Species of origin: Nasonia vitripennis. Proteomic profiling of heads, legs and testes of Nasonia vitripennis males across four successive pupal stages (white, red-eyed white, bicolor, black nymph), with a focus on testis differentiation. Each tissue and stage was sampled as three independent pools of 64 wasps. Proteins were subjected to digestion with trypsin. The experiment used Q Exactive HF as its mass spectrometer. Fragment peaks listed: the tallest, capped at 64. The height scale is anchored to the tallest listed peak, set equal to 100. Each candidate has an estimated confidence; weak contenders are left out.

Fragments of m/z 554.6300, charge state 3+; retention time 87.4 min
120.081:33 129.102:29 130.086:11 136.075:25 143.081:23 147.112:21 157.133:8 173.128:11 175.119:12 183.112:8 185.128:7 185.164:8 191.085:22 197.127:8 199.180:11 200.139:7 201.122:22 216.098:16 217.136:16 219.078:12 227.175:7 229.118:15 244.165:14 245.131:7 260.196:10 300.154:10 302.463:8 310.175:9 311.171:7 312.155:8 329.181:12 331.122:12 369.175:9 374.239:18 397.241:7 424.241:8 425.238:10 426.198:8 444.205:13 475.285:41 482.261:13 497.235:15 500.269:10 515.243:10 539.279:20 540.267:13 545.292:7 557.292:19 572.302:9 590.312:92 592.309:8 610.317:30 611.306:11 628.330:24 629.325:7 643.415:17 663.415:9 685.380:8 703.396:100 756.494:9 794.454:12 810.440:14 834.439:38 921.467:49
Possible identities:
* QSLIDALSMIDTNLK (99%)
Mods: none; Chemical formula: C71H124N18O25S; Monoisotopic mass: 1660.8706 Da; Bonds covered: 12 of 14; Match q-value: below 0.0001; Order not fixed by the main ion series: Q1-S2, I4-D5
Annotation:
120.081 33 none
129.102 29 y1-H2O
130.086 11 y1-NH3
136.075 25 none
143.081 23 none
147.112 21 y1
157.133 8 int AL-CO
173.128 11 int SL-CO
175.119 12 none
183.112 8 int SL-H2O
185.128 7 int AL
185.164 8 none
191.085 22 int SM-CO
197.127 8 none
199.180 11 int LI-CO
200.139 7 none
201.122 22 int SL
216.098 16 b2
217.136 16 int MI-CO
219.078 12 int SM
227.175 7 int LI
229.118 15 int ID
244.165 14 none
245.131 7 int MI
260.196 10 y2
300.154 10 int IDA
302.463 8 none
310.175 9 none
311.171 7 b3-H2O
312.155 8 b3-NH3
329.181 12 b3
331.122 12 int DTN
369.175 9 none
374.239 18 y3
397.241 7 none
424.241 8 none
425.238 10 b4-NH3
426.198 8 none
444.205 13 int IDTN
475.285 41 y4
482.261 13 none
497.235 15 none
500.269 10 none
515.243 10 none
539.279 20 b5-H2O
540.267 13 b5-NH3
545.292 7 none
557.292 19 b5
572.302 9 y5-H2O
590.312 92 y5
592.309 8 none
610.317 30 b6-H2O
611.306 11 b6-NH3
628.330 24 b6
629.325 7 none
643.415 17 none
663.415 9 none
685.380 8 y6-H2O
703.396 100 y6
756.494 9 none
794.454 12 none
810.440 14 b8-H2O
834.439 38 y7
921.467 49 y8